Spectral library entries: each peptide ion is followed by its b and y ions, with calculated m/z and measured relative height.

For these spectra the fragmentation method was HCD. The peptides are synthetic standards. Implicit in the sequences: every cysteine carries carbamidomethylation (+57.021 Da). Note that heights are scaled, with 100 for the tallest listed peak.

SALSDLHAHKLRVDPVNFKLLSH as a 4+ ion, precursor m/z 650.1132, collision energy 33
156.0768 100 y1
159.0764 38 b2
235.1421 1 y4++
243.1088 43 y2
272.1605 12 b3
299.1896 2 y5++
356.1928 13 y3
359.1925 2 b4
372.7238 4 y6++
429.7452 3 y7++
469.2769 18 y4
474.2195 2 b5
479.2794 12 y8++
515.2828 2 b14+++
527.8058 11 y9++
555.9982 1 y14+++
587.3224 2 b11++
597.3719 9 y5
601.6844 3 y15+++
625.3635 6 y16+++
665.3729 3 b12++
671.0498 17 y17+++
708.7445 13 y18+++
744.4403 5 y6
747.0868 7 y19+++
748.0867 2 b20+++
769.4461 3 y13++
772.4206 14 b14++
776.0975 40 y20+++
795.3995 2 b8
813.7922 32 y21+++
814.7921 8 b22+++
820.9470 4 b15++
833.4936 3 y14++
837.4712 5 y22+++
858.4832 9 y7
870.4812 5 b16++
902.0230 9 y15++
927.5027 11 b17++
937.5416 13 y16++
957.5516 5 y8
1001.0369 2 b18++
1006.0710 4 y17++
1054.6044 18 y9

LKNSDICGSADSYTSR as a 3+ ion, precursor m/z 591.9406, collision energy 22
175.1190 2 y1
242.1863 10 b2
262.1510 7 y2
263.6346 2 y4++
307.1506 3 y5++
336.1898 2 b6++
363.1987 29 y3
364.6641 6 y6++
400.1827 6 y7++
416.2051 18 b7++
443.2613 2 b4
443.6987 7 y8++
444.7158 6 b8++
472.2094 10 y9++
488.2318 21 b9++
523.7504 19 b10++
526.2620 35 y4
552.2247 50 y10++
558.2882 16 b5
581.2639 46 b11++
608.7668 5 y11++
613.2940 53 y5
624.7799 17 b12++
666.2803 2 y12++
671.3723 38 b6
706.3115 4 b13++
728.3210 100 y6
756.8354 2 b14++
766.8177 9 y14++
799.3581 43 y7
800.3514 16 b15++
830.8652 6 y15++
831.4029 18 b7
886.3901 15 y8
888.4244 12 b8
943.4116 47 y9
975.4564 12 b9
1046.4935 6 b10
1103.4423 5 y10
1161.5205 3 b11
1248.5525 2 b12

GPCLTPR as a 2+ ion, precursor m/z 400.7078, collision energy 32
155.0815 24 b2
175.1190 21 y1
272.1717 21 y2
315.1122 20 b3
372.1971 21 y6++
373.2194 28 y3
486.3035 57 y4
646.3341 100 y5

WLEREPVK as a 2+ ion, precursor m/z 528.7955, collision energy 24
147.1128 86 y1
246.1812 6 y2
300.1707 22 b2
314.6925 1 y5++
343.2340 52 y3
357.6821 3 b5++
379.2138 4 y6++
406.2085 21 b6++
429.2133 9 b3
435.7558 8 y7++
455.7427 13 b7++
472.2766 3 y4
585.3143 6 b4
628.3777 25 y5
714.3569 48 b5
757.4203 58 y6
811.4097 6 b6
870.5043 26 y7
910.4781 100 b7

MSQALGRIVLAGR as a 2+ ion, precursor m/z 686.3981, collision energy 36
175.1190 100 y1
219.0798 20 b2
232.1404 20 y2
303.1775 40 y3
347.1384 40 b3
416.2616 40 y4
418.1755 60 b4
515.3300 40 y5
577.3618 20 y11++
628.4141 60 y6
744.3821 40 b7
956.5346 40 b9
1069.6187 40 b10
1197.6772 60 b12

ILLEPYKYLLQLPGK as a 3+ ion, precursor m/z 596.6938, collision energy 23
227.1754 34 b2
301.1870 8 y3
328.2105 2 y6++
340.2595 6 b3
414.2711 4 y4
469.3021 6 b4
510.7919 2 b8++
542.3297 7 y5
567.3339 2 b9++
623.8759 1 b10++
655.4138 10 y6
660.3897 42 y11++
687.9052 1 b11++
724.9110 16 y12++
768.4978 2 y7
781.4531 100 y13++
837.9951 20 y14++
931.5612 2 y8
1020.5764 4 b8
1133.6605 2 b9

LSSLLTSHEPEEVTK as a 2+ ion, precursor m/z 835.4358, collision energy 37
147.1128 23 y1
201.1234 29 b2
248.1605 48 y2
288.1554 31 b3
347.2289 15 y3
401.2395 16 b4
476.2715 16 y4
484.7378 7 y8++
528.2538 5 y9++
578.7776 6 y10++
635.3197 6 y11++
702.3668 100 y6
831.4094 14 y7
839.4622 7 b8
968.4683 37 y8
1055.5004 21 y9
1156.5481 29 y10
1269.6321 13 y11
1323.6427 10 b12

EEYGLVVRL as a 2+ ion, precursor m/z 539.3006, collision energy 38
132.1019 2 y1
259.0925 22 b2
288.2030 13 y2
387.2714 30 y3
486.3398 78 y4
599.4239 27 y5
656.4454 100 y6
819.5087 62 y7
948.5513 3 y8

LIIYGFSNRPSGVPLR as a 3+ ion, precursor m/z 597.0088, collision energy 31
175.1190 9 y1
227.1754 36 b2
340.2595 5 b3
385.2558 2 y3
498.2909 1 y9++
541.8069 6 y10++
615.3411 8 y11++
643.8518 57 y12++
725.3835 81 y13++
781.9255 100 y14++
838.4676 7 y15++

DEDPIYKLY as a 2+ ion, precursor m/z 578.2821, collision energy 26
182.0812 49 y1
245.0768 74 b2
295.1652 12 y2
350.2074 2 y5++
360.1038 60 b3
398.7338 73 y6++
423.2602 22 y3
456.2473 27 y7++
457.1565 12 b4
570.2406 9 b5
586.3235 31 y4
699.4076 12 y5
733.3039 16 b6
796.4603 100 y6
911.4873 36 y7
974.4829 28 b8